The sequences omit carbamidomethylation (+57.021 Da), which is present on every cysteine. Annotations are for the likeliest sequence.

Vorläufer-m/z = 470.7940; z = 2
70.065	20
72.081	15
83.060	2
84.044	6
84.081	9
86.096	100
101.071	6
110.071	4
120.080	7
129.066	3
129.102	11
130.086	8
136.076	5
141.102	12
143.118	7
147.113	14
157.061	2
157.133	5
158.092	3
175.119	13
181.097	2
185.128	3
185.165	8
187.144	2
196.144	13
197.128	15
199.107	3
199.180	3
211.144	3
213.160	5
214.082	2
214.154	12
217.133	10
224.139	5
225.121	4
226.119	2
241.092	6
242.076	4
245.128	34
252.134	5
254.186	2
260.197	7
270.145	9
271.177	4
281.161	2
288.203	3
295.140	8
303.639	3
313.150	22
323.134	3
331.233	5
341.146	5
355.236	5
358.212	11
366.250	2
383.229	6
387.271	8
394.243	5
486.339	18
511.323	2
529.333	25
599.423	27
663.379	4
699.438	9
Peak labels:
imm L/I	86.096
y5	529.333
imm P	70.065
y1	147.113
a2	214.154
y1-H2O	129.102
int. PTA	270.145
y7	699.438
imm K-NH3	84.081
y1-NH3	130.086
y2	260.197
int. LPTA	383.229
a1	101.071
imm Q-NH3	84.044
y3	331.233
b4-H2O	394.243
int. PTA-H2O	252.134
b2-H2O	224.139
a3	271.177
b7-H2O	663.379
b2-NH3	225.121
y5-H2O	511.323
b3-H2O	281.161
ID: QLGLPTALK, probability 0.99
Formula: C43H77N11O12; Theoretical neutral mass: 939.5753 Da; Mass error: -2.0 ppm; Share of listed intensity explained: 47%; Protein match: mRNA turnover protein 4 homolog (MRTO4, Q9UKD2); Taxon: Homo sapiens; Order not fixed by the main ion series: Q1-L2, G3-L4, P5-T6

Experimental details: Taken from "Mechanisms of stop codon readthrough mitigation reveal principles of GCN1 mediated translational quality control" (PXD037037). Organisms in this study: Caenorhabditis elegans and Homo sapiens. The digesting enzyme was trypsin. Precursors were fragmented using HCD; instrument: Q Exactive HF.